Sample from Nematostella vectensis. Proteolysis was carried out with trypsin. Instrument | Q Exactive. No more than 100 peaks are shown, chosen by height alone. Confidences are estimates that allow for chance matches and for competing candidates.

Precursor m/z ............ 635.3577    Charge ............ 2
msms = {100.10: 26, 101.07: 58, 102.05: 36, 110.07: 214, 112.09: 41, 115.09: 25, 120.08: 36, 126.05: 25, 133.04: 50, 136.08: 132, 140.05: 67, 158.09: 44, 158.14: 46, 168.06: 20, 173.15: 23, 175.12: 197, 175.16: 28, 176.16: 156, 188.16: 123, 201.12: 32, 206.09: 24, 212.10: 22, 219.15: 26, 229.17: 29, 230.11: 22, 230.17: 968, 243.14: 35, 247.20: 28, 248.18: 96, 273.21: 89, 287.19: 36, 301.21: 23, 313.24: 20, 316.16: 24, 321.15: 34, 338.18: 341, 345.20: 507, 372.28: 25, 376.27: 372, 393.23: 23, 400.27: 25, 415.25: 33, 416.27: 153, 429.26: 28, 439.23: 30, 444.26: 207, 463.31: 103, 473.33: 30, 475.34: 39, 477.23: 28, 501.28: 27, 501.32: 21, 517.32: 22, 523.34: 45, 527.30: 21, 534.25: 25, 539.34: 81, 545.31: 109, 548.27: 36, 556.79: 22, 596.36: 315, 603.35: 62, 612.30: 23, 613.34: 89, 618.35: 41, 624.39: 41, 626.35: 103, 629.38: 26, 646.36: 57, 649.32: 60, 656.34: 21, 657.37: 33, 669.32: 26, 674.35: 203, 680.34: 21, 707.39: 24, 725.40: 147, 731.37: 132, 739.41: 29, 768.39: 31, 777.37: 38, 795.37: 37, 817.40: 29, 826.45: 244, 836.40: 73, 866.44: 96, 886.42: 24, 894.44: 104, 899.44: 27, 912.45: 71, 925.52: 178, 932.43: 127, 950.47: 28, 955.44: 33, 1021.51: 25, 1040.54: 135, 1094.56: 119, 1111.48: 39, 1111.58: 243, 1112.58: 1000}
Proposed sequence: [TMT6plex]-DVTEGYK[TMT6plex] (very high)
Mods: a TMT 6/10/11-plex tag on the N-terminus and a TMT 6/10/11-plex tag on K7
Formula: C51[13C]8H94N10[15N]2O18
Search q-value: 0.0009
Precursor neutral mass: 1268.701 Da
Residues the ladder does not order: none
Matched peaks: 102.05: Imm-E; 136.08: Imm-Y; 230.17: tag ion; 345.20: b1; 376.27: y1; 416.27: a2; 444.26: b2; 517.32: a3; 527.30: b3-H2O; 539.34: y2; 545.31: b3; 596.36: y3; 626.35: precursor-H2O^2; 646.36: a4; 656.34: b4-H2O; 674.35: b4; 707.39: y4-H2O; 725.40: y4; 731.37: b5; 826.45: y5; 866.44: a6; 894.44: b6; 925.52: y6